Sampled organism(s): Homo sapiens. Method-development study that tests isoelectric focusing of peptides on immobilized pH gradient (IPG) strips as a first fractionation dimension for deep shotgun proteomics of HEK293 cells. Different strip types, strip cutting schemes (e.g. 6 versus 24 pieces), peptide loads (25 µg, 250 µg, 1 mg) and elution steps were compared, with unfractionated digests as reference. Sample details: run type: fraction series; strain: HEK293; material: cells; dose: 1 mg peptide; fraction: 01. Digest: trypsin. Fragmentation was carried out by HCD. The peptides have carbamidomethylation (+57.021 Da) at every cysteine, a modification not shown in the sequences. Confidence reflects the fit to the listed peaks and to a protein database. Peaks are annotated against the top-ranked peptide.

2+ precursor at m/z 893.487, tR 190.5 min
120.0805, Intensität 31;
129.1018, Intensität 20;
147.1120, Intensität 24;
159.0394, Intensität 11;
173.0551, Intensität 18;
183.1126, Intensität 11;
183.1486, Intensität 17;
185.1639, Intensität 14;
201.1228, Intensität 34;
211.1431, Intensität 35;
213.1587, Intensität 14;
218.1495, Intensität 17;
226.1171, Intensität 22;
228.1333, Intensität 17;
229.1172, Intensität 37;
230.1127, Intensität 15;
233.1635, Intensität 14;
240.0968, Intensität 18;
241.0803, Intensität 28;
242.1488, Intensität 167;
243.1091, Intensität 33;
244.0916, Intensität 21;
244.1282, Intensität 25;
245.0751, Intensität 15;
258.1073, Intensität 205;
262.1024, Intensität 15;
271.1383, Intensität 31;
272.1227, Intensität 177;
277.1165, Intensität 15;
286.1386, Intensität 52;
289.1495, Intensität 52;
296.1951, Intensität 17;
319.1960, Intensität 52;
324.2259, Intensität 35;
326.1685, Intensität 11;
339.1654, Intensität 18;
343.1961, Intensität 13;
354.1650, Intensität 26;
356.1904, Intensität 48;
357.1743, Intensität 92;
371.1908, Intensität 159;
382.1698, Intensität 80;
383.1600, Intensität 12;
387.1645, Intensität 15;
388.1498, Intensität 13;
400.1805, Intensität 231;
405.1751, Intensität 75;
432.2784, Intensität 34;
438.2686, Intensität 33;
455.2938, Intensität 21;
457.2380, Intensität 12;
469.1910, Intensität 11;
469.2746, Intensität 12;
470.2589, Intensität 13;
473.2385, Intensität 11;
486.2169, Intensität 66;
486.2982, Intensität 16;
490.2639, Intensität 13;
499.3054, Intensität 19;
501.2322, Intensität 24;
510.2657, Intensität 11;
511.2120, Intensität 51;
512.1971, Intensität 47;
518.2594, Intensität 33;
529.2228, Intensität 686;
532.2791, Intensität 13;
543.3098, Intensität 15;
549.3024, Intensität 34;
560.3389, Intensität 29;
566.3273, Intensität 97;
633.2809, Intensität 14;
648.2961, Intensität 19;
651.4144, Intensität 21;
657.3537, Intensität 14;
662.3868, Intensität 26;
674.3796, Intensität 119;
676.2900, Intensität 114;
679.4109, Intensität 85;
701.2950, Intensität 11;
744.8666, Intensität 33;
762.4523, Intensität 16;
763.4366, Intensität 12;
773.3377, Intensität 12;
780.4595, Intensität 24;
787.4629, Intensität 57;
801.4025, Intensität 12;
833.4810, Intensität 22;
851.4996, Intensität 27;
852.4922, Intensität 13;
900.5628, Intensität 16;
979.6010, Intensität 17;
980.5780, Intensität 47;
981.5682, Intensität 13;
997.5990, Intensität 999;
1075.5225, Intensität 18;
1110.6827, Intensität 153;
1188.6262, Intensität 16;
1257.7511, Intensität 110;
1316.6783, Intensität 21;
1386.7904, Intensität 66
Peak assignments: 120.0805 F immonium; 129.1018 y1-H2O; 147.1120 y1; 159.0394 b1; 183.1486 internal IP-CO; 201.1228 y2-NH3; 211.1431 internal IP; 218.1495 y2; 228.1333 internal IN; 230.1127 internal QE-CO; 240.0968 internal QE-H2O; 242.1488 internal LQ; 243.1091 internal NQ; 244.1282 a2; 258.1073 internal QE; 272.1227 b2; 277.1165 internal EF; 319.1960 y3; 324.2259 internal IPL; 343.1961 internal QIT; 356.1904 internal INQ; 371.1908 internal LQE; 382.1698 b3-H2O; 387.1645 internal QEF-H2O; 400.1805 b3; 405.1751 internal QEF; 432.2784 y4; 438.2686 internal PLIN; 457.2380 internal NQIT; 469.2746 internal LINQ; 499.3054 y9^2+; 511.2120 b4-H2O; 512.1971 b4-NH3; 518.2594 internal LQEF; 529.2228 b4; 543.3098 y5-NH3; 560.3389 y5; 566.3273 internal PLINQ; 648.2961 a5; 657.3537 y6-NH3; 674.3796 y6; 676.2900 b5; 679.4109 internal PLINQI; 787.4629 y7; 980.5780 y9-NH3; 997.5990 y9; 1110.6827 y10; 1257.7511 y11; 1386.7904 y12
Candidate sequences:
- (carb)-DLQEFIPLINQITAK, 99%
Modifications: carbamylation on the N-terminus
From protein: Exportin-T (XPOT, O43592)
Location: 738-752
Precursor neutral mass: 1784.959 Da